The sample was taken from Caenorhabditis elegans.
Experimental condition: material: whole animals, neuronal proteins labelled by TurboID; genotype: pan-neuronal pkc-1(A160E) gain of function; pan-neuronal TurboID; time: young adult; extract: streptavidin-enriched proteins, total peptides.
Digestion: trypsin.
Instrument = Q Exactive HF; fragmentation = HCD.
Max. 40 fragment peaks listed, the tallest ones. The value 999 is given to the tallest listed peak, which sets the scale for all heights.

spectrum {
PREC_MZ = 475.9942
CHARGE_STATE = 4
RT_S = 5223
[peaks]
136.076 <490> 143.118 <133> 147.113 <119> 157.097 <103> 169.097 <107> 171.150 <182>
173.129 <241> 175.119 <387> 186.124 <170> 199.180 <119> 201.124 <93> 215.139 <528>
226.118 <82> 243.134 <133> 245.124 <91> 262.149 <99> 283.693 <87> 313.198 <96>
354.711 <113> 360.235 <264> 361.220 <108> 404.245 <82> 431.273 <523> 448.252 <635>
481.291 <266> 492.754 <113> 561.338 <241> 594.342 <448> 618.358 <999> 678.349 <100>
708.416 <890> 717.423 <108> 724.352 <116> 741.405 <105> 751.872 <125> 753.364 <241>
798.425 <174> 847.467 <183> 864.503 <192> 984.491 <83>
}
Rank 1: LEGVFNKEDAGFYAGKR (0.99)
PTMs: none
Theoretical neutral mass: 1899.9479 Da
Matched intensity: 36%
Cleavages seen: 9 of 16
From protein: Large ribosomal subunit protein eL33 (rpl-35A, P49180)
Location: 43-59
Organism: Caenorhabditis elegans
Order not fixed by the main ion series: L1-E2, G3-V4, F5-E8, D9-A10, G15-K16
Ion assignments: 215.139 (a2), 431.273 (y4), 136.076 (immonium Y), 594.342 (y5), 175.119 (y1), 360.235 (y3), 798.425 (y7), 243.134 (b2), 751.872 (y13++), 492.754 (y9++), 741.405 (y6), 984.491 (y9)
Likely also present: GVRPAINVGLSVSR/3 at m/z 475.62, with 157.097 (b2), 262.149 (y2), 313.198 (b3), 361.220 (y3), 448.252 (y4), 481.291 (b5), 561.338 (y5), 618.358 (y6), 708.416 (b7), 717.423 (y7), 864.503 (b9)